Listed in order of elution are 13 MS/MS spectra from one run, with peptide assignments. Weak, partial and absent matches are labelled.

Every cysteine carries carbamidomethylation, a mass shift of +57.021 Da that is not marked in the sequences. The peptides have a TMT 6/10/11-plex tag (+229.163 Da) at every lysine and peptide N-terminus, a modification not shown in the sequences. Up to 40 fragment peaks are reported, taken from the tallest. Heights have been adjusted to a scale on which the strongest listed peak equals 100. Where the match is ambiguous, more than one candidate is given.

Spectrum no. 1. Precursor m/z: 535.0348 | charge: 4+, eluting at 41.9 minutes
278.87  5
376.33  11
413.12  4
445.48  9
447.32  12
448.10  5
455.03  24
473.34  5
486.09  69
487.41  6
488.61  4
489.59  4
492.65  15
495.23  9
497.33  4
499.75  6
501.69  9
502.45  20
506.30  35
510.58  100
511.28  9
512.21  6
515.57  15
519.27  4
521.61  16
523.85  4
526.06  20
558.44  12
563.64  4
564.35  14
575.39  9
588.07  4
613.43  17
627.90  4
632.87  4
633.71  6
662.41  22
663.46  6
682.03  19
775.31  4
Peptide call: RTS(ph)TQENVHLSQAK
Confidence in the match: more likely than not
Also possible: RT(ph)STQENVHLSQAK (less likely); RTST(ph)QENVHLSQAK (less likely)
Positional isomers that this scan does not fully resolve.
Protein's organism: Mus musculus
Neutral mass: 2136.110 Da
Ion assignments under the best match: b3-H3PO4(2+) = 278.87, y1 = 376.33, y2 = 447.32, b9(3+) = 455.03, b2 = 487.41, b10(3+) = 492.65, y7-H2O(2+) = 497.33, y7(2+) = 506.30, prec-H3PO4(4+) = 510.58, b11(3+) = 521.61, y3 = 575.39, b8(2+) = 613.43, y9(2+) = 627.90, b9-H3PO4(2+) = 632.87, y4 = 662.41, y4+i = 663.46, b9(2+) = 682.03

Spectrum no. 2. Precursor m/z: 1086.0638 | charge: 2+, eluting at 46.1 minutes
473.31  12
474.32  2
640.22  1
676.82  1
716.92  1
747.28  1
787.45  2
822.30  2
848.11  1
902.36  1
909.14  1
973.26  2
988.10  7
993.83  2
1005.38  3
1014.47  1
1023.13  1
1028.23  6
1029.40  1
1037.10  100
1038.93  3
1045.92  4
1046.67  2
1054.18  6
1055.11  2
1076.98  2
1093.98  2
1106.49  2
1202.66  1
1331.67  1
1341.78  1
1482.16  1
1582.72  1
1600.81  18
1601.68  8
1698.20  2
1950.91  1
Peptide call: KAEGAGTEEEGT(ph)PK
Confidence in the match: highly likely
Also possible: nothing close
Mods: phosphorylation on T12
Formula: C81[13C]12H155N19[15N]3O34P
Protein's organism: Mus musculus
Neutral mass: 2170.113 Da
Ion assignments: y2 = 473.31, y2+i = 474.32, b3 = 787.45, prec-H3PO4(2+) = 1037.10, b8 = 1202.66, b9 = 1331.67, b12-H3PO4 = 1600.81, b12-H3PO4+i = 1601.68

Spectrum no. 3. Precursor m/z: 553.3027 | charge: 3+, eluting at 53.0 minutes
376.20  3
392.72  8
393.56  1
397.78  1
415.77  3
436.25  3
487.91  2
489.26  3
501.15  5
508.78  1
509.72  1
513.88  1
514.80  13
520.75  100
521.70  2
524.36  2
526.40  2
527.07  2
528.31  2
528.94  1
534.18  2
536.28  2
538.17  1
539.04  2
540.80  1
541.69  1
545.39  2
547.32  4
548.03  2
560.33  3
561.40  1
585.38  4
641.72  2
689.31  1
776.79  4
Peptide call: VRT(ph)ESSEALK
Confidence in the match: about even
Also possible: VRTES(ph)SEALK (about even)
Positional isomers that this scan does not fully resolve.
Protein's organism: Mus musculus
Neutral mass: 1656.886 Da
Ion assignments under the best match: y1 = 376.20, b5-H3PO4(2+) = 392.72, b6-H3PO4(2+) = 436.25, y2 = 489.26, prec-H3PO4(3+) = 520.75, y3 = 560.33, b8(2+) = 585.38, b9(2+) = 641.72

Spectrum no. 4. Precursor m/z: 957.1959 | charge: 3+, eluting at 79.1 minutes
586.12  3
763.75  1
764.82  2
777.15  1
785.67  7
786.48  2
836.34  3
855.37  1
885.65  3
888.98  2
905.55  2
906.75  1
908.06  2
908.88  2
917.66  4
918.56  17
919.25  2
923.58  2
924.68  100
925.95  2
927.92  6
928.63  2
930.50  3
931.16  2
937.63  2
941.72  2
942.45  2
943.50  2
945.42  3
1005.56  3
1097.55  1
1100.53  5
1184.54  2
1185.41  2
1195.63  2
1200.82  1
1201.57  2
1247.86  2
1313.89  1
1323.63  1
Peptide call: TEEVLSPDGSPSKS(ph)PSKK
Confidence in the match: more likely than not
Also possible: TEEVLSPDGS(ph)PSKSPSKK (less likely); TEEVLSPDGSPS(ph)KSPSKK (less likely)
Positional isomers that this scan does not fully resolve.
Protein's organism: Mus musculus
Neutral mass: 2868.566 Da
Ion assignments under the best match: y10(2+) = 885.65, y4 = 917.66, prec-H3PO4(3+) = 924.68, b14-H3PO4(2+) = 927.92, b8 = 1100.53

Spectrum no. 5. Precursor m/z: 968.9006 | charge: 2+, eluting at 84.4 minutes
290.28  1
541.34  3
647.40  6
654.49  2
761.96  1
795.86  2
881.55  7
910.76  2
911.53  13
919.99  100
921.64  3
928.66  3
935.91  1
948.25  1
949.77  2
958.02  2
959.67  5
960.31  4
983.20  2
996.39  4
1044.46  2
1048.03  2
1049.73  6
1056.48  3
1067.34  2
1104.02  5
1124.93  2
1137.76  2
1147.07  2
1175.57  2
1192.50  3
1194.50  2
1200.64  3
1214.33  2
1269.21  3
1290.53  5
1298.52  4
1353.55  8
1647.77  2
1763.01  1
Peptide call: QNS(ph)LEYMDQNDDR
Confidence in the match: almost certain
Also possible: nothing close
Mods: phosphorylation on S3
Formula: C72[13C]4H119N21[15N]O33PS
Protein's organism: Mus musculus
Neutral mass: 1935.787 Da
Ion assignments: y2 = 290.28, b3-H3PO4 = 541.34, y5 = 647.40, b4-H3PO4 = 654.49, b5 = 881.55, prec-H3PO4(2+) = 919.99, b6 = 1044.46, y8 = 1056.48, b7 = 1175.57, b8-H3PO4 = 1192.50, b8 = 1290.53, y10 = 1298.52, b11 = 1647.77

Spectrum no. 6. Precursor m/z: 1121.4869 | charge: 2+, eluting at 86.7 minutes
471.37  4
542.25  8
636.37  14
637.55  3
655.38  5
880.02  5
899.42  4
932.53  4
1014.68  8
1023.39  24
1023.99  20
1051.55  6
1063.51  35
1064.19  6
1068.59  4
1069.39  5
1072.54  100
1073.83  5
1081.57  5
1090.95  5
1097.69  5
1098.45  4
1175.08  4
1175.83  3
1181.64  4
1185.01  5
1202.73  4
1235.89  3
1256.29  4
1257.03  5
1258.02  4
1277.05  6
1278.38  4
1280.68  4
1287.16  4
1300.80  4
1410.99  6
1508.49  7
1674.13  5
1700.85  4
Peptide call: HS(ph)SLPTES(ph)DEDIAPAQR
Confidence in the match: about even
Also possible: HSS(ph)LPTES(ph)DEDIAPAQR (about even)
Positional isomers that this scan does not fully resolve.
Protein's organism: Mus musculus
Neutral mass: 2240.959 Da
Ion assignments under the best match: y4 = 471.37, y5 = 542.25, b4-H3PO4 = 636.37, b4-H3PO4+i = 637.55, y6 = 655.38, y8 = 899.42, b6 = 932.53, y9 = 1014.68, prec-H3PO4(2+) = 1072.54, y10 = 1181.64, y13 = 1508.49, b12 = 1700.85

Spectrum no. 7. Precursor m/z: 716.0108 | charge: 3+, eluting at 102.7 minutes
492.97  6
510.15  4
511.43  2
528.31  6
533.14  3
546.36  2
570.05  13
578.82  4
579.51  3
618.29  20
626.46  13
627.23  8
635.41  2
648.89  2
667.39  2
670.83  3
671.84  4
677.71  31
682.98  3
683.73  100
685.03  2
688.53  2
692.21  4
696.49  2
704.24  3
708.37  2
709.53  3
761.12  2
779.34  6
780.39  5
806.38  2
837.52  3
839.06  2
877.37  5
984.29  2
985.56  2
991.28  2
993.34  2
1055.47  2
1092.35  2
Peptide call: AQTSYGFATLAES(ph)PHTR
Confidence in the match: almost certain
Also possible: nothing close
Mods: phosphorylation on S13
Formula: C88[13C]4H142N24[15N]O32P
Protein's organism: Mus musculus
Neutral mass: 2145.011 Da
Ion assignments: y4 = 510.15, b8(2+) = 528.31, b9-H2O(2+) = 570.05, b9(2+) = 578.82, b10-H2O(2+) = 626.46, b11(2+) = 670.83, y5 = 677.71, prec-H3PO4(3+) = 683.73, y6-H3PO4 = 708.37, y7-H3PO4 = 779.34, y6 = 806.38, b6 = 837.52, y7 = 877.37, b8 = 1055.47

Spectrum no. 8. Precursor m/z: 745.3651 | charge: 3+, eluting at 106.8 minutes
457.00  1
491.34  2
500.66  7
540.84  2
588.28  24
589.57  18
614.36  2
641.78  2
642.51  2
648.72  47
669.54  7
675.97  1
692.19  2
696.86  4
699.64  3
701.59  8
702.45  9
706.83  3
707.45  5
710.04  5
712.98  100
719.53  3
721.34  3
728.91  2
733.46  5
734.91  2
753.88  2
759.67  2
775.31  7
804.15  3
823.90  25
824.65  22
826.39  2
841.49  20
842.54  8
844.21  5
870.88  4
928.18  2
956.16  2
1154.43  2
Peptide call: SGQAS(ph)PSRPESPRPPFDL
Confidence in the match: about even
Also possible: SGQASPSRPES(ph)PRPPFDL (about even); S(ph)GQASPSRPESPRPPFDL (less likely); SGQASPS(ph)RPESPRPPFDL (less likely)
Positional isomers that this scan does not fully resolve.
Neutral mass: 2233.073 Da
Ion assignments under the best match: y5 = 588.28, b9(2+) = 589.57, b5-H3PO4 = 642.51, b11-H3PO4(2+) = 648.72, b12-H3PO4(2+) = 696.86, y12(2+) = 699.64, prec-H3PO4(3+) = 712.98, b13-H3PO4(2+) = 775.31, b13(2+) or b14-H3PO4(2+) = 823.90, b7-H3PO4 = 826.39, y7 = 841.49, y7+i = 842.54, y10 = 1154.43

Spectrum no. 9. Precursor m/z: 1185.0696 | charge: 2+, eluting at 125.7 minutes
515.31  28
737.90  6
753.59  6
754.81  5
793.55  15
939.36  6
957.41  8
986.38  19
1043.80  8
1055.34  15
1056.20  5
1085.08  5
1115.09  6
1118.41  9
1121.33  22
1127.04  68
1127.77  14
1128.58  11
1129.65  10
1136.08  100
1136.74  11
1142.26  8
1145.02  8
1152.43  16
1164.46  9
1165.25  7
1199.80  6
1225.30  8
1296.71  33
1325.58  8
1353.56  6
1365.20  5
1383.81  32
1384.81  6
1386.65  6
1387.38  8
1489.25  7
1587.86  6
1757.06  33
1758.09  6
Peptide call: ESS(ph)PLYSPGFSDSTSAAK
Confidence in the match: more likely than not
Also possible: ES(ph)SPLYSPGFSDSTSAAK (less likely)
Positional isomers that this scan does not fully resolve.
Protein's organism: Mus musculus
Neutral mass: 2368.125 Da
Ion assignments under the best match: b3-H3PO4 = 515.31, y6 = 793.55, b6 = 986.38, b7-H2O = 1055.34, b7-H2O+i = 1056.20, prec-H3PO4(2+) = 1136.08, b8-H2O = 1152.43, y10 = 1199.80, y11 = 1296.71, y12 = 1383.81, y12+i = 1384.81, y15 = 1757.06, y15+i = 1758.09

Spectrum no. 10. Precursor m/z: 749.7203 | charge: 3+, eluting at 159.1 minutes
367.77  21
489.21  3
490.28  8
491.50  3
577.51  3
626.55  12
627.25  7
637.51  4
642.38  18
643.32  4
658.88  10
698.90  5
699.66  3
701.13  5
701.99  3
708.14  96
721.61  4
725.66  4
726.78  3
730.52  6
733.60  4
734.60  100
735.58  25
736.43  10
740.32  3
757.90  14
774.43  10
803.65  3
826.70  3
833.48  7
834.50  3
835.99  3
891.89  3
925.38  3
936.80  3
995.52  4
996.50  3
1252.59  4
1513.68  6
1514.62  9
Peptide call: TES(ph)LPSAQQYVPFGGK
Confidence in the match: more likely than not
Also possible: T(ph)ESLPSAQQYVPFGGK (less likely)
Positional isomers that this scan does not fully resolve.
Protein's organism: Mus musculus
Neutral mass: 2246.139 Da
Ion assignments under the best match: y5(2+) = 367.77, y3 = 490.28, b9-H3PO4(2+) = 577.51, b9(2+) = 626.55, b3 = 627.25, y4 = 637.51, b4-H3PO4 = 642.38, b4-H3PO4+i = 643.32, b10-H3PO4(2+) = 658.88, b10-H2O(2+) = 698.90, b10(2+) = 708.14, y5 = 734.60, y5+i = 735.58, b4 = 740.32, y6 = 833.48, y6+i = 834.50, b7 = 995.52, y9 = 1252.59, b11 = 1513.68

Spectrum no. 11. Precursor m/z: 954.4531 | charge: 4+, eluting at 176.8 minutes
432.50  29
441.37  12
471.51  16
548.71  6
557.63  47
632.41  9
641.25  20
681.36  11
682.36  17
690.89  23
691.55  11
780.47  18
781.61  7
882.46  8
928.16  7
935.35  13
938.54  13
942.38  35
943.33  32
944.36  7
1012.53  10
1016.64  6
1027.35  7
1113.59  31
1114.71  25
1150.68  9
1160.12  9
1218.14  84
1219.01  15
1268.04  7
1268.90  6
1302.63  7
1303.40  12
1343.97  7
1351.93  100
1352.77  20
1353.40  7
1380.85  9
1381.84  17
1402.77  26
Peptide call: GPSPLVTMTPAVPAVT(ph)PVDEESSDGEPDQEAVQR
Confidence in the match: about even
Also possible: GPSPLVTMTPAVPAVTPVDEES(ph)SDGEPDQEAVQR (less likely); GPSPLVTMTPAVPAVTPVDEESS(ph)DGEPDQEAVQR (less likely)
Positional isomers that this scan does not fully resolve.
Protein's organism: Mus musculus
Neutral mass: 3813.783 Da
Ion assignments under the best match: b7(2+) = 441.37, b5 = 681.36, b12(2+) = 690.89, b6 = 780.47, b6+i = 781.61, y8 = 942.38, b8 = 1012.53, b9 = 1113.59, b9+i = 1114.71, b21-H3PO4(2+) = 1150.68, y22(2+) = 1218.14, y23(2+) = 1268.04, y25-H3PO4(2+) = 1302.63, y24(2+) = 1303.40, b24(2+) = 1343.97, y25(2+) = 1351.93, y26-H3PO4(2+) = 1353.40, b12 = 1380.85

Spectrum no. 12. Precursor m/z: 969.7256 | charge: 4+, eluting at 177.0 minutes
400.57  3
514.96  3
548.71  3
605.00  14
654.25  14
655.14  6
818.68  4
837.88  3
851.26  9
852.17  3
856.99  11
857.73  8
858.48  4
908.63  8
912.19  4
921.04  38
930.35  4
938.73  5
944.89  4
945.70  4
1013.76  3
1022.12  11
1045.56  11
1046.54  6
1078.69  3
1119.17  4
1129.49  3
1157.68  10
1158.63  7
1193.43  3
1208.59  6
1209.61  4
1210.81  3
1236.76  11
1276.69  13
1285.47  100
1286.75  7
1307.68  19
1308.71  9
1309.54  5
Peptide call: TEATQGLDYVPSAGTIS(ph)PTSS(ph)LEEDKGFK
Confidence in the match: less likely
Also possible: TEATQGLDYVPSAGTIS(ph)PTS(ph)SLEEDKGFK (less likely); TEATQGLDYVPSAGTIS(ph)PT(ph)SSLEEDKGFK (less likely)
Positional isomers that this scan does not fully resolve.
Neutral mass: 3874.873 Da
Ion assignments under the best match: b9(2+) = 605.00, b10(2+) = 654.25, b16-H2O(2+) = 908.63, b7 = 930.35, y13(2+) = 1022.12, b8 = 1045.56, b8+i = 1046.54, y14(2+) = 1078.69, y16(2+) = 1157.68, b9 = 1208.59, b9+i = 1209.61, y18(2+) = 1236.76, y19(2+) = 1285.47, b10 = 1307.68, b10+i = 1308.71

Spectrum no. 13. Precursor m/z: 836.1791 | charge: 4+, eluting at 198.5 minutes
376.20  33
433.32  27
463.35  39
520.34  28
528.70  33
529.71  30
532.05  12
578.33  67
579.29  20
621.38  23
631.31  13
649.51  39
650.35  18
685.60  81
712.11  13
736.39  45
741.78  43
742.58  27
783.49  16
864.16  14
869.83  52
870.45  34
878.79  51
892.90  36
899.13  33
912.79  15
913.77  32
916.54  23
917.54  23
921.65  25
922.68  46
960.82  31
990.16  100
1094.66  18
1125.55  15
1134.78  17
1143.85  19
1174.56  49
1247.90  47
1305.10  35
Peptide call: TEAVS(ph)PTVSQLSAVFENSEPPGALTSGK
Confidence in the match: more likely than not
Also possible: TEAVSPTVS(ph)QLSAVFENSEPPGALTSGK (less likely); TEAVSPTVSQLS(ph)AVFENSEPPGALTSGK (less likely)
Positional isomers that this scan does not fully resolve.
Neutral mass: 3340.687 Da
Ion assignments under the best match: y1 = 376.20, y2 = 433.32, y3 = 520.34, y4 = 621.38, b11(2+) = 712.11, b15(2+) = 913.77, y17(2+) = 960.82, b8 or b19-H3PO4(2+) = 1094.66, b19-H2O(2+) = 1134.78, b19(2+) = 1143.85, y21(2+) = 1174.56, b23(2+) = 1305.10

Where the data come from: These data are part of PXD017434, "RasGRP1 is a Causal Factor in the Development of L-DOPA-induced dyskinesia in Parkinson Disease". Species of origin: Mus musculus. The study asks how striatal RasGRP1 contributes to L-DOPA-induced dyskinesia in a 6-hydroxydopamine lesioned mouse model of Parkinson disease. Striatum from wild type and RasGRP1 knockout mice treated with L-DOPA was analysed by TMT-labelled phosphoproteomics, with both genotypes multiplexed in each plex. Striatum lysed in RIPA, acetone precipitated, reduced/alkylated, trypsin digested, TMT labelled and pooled; phosphopeptides enriched with Fe-NTA; nanoLC on PepMap C18 (240 min gradient), Orbitrap Fusion SPS-MS3. Conditions of this sample: material: striatum; treatment: L-DOPA; extract: phosphopeptide enrichment (Fe-NTA). Protease: trypsin. Data were collected with CID fragmentation on Orbitrap Fusion. MS2 resolution: low (0.5 m/z tolerance).